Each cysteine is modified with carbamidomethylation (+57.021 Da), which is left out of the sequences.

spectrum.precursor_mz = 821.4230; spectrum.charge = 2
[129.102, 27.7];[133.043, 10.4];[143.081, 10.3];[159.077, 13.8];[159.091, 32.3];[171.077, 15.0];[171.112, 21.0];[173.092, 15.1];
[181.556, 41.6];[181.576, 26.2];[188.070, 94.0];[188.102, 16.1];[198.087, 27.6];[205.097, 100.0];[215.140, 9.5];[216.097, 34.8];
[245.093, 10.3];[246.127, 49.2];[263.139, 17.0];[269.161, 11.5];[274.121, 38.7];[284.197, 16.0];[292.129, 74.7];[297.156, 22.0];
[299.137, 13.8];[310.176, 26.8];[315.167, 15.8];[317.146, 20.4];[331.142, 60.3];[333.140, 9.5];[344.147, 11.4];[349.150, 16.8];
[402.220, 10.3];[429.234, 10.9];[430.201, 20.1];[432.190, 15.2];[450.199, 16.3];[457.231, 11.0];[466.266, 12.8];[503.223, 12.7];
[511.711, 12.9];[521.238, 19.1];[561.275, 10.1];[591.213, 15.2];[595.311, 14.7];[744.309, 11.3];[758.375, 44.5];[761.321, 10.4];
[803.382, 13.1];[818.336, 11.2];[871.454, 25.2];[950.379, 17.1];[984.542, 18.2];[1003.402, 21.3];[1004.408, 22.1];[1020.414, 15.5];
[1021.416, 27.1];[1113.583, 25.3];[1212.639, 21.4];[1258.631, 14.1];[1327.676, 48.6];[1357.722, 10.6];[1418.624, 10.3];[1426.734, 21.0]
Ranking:
  NTVDVELIYEGVKY 99%
Calculated mass: 1640.8298 Da
Precursor error: +1.0 ppm
Share of listed intensity explained: 27%
Cleavages seen: 10 of 13
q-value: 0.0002
Source protein: Acetyl-CoA carboxylase 1 (ACACA, Q13085)
Protein positions: 668-681
Taxon: Homo sapiens
Residues whose order the peaks leave open: N1-T2, G11-V12, K13-Y14
Labelled peaks:
y11 1327.676
y6 758.375
b2 216.097
b2-H2O 198.087
y2 310.176
y9 1113.583
y7 871.454
b3-H2O 297.156
y10 1212.639
y12 1426.734
y8 984.542
a2 188.102
b3 315.167
y5 595.311
y4 466.266
internal DVE 344.147
internal DVEL 457.231

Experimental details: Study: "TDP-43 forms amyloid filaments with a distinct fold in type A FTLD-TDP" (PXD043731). Sample origin: Homo sapiens. Proteolysis was carried out with chymotrypsin. Instrument and fragmentation method: Orbitrap Eclipse, HCD.